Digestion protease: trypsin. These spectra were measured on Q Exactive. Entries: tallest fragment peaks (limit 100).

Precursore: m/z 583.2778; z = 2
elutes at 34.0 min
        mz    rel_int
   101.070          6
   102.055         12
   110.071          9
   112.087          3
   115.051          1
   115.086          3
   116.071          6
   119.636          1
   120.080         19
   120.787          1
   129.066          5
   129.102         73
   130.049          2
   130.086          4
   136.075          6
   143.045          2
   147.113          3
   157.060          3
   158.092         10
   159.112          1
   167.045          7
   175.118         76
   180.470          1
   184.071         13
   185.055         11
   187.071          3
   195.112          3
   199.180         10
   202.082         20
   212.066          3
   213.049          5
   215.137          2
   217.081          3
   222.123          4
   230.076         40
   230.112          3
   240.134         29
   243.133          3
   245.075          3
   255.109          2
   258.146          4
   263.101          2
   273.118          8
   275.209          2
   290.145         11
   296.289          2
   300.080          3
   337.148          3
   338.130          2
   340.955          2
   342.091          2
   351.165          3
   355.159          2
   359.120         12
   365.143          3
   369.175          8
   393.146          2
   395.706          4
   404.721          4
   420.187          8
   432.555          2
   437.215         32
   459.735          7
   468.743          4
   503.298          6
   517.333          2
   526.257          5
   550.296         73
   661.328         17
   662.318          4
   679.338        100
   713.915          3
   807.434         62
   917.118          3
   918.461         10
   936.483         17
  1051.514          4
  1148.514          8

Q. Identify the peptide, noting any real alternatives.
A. NDEKELFDR (confidence 0.99)

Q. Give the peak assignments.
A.
- y1, 175.12
- y2, 290.15
- y3, 437.22
- y4, 550.30
- y5, 679.34
- y6, 807.43
- y7, 936.48
- y7(2+), 468.74
- y8, 1051.51
- y8(2+), 526.26
- b2, 230.08
- b3, 359.12
- y1-NH3, 158.09
- y2-NH3, 273.12
- y3-NH3, 420.19
- y5-H2O, 661.33
- y5-NH3, 662.32
- y6-NH3(2+), 395.71
- y7-H2O, 918.46
- y7-H2O(2+), 459.74
- b2-H2O, 212.07
- b2-NH3, 213.05
- b3-NH3, 342.09
- a2, 202.08
- int. EL-CO, 215.14
- int. DE-CO, 217.08
- int. EK-H2O, 240.13
- int. EL, 243.13
- int. DE, 245.08
- int. EK, 258.15
- int. FD, 263.10
- Imm-E, 102.06
- Imm-R-NH3, 112.09
- Imm-F, 120.08